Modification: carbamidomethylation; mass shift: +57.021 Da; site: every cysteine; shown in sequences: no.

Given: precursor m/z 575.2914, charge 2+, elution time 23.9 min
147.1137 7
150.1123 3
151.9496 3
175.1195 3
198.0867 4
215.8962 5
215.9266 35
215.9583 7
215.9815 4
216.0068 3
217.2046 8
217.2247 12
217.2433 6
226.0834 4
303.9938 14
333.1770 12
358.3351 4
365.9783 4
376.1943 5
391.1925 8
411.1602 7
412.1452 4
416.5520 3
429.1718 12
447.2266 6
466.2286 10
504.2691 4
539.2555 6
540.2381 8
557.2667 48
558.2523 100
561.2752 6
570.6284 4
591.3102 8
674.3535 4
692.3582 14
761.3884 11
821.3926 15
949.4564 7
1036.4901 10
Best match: ISQETSISER
Reliability: confident
PTMs: none | Calculated monoisotopic mass: 1148.5673 Da | Precursor error: +0.8 ppm | Intensity explained: 19% | Cleavages seen: 8 of 9 | Species: Danio rerio | Observed mass: 1148.568 Da
Assigned peaks: 175.1195 (y1) | 391.1925 (y3) | 504.2691 (y4) | 591.3102 (y5) | 692.3582 (y6) | 821.3926 (y7) | 949.4564 (y8) | 1036.4901 (y9) | 674.3535 (y6-18) | 466.2286 (y8-18^2)

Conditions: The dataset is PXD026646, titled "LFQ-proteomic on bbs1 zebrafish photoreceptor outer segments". Sample origin: Danio rerio. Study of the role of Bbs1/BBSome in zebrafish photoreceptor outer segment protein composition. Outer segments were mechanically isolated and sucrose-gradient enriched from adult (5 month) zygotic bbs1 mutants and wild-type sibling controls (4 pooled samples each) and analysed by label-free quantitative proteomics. Recorded for this sample: material: photoreceptor outer segments (retina); genotype: bbs1 knockout; time: adult, 5 months; extract: sucrose gradient enriched outer segments. Digestion enzyme: trypsin. Note that the data were acquired on Q Exactive HF with HCD fragmentation.